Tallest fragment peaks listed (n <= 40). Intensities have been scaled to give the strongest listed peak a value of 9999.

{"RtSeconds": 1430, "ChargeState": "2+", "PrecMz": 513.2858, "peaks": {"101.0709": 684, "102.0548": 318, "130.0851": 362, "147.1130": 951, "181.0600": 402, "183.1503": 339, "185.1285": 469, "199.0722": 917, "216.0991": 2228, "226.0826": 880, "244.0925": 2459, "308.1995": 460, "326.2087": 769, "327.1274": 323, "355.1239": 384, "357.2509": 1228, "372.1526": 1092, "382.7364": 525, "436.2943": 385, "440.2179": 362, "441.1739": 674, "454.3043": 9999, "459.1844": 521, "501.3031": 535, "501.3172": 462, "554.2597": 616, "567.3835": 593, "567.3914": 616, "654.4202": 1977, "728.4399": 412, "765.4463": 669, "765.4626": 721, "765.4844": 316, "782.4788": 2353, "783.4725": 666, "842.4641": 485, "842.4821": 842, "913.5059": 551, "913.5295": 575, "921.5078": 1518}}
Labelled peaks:
mz,ion
454.3043,y4
244.0925,b2
782.4788,y7
216.0991,a2
654.4202,y6
357.2509,y3
372.1526,b3
147.1130,y1
226.0826,b2-H2O
101.0709,immonium Q
441.1739,b4-H2O
765.4463,y7-NH3
783.4725,y7 isotope
554.2597,b5-H2O
567.3835,y5
382.7364,y7-H2O^2+
459.1844,b4
308.1995,internal IPP
436.2943,y4-H2O
355.1239,b3-NH3
130.0851,y1-NH3
102.0548,immonium E
Top hit: NEQSIPPLK
Match probability: 99%
Could also be: none
Modified residues: none
Formula: C45H76N12O15
Error: +1.7 ppm
Explained intensity: 74%
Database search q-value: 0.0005
Neutral mass: 1024.557 Da
Residues the ladder does not order: N1-E2, P7-L8

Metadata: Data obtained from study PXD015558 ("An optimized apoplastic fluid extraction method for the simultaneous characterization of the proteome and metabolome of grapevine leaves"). Sample origin: Vitis vinifera. Sample conditions: material: leaf apoplastic fluid; extract: apoplastic proteins, methanol/ammonium acetate precipitated, in-gel trypsin digest. Protease: trypsin. Tandem mass spectra were obtained on TripleTOF 6600.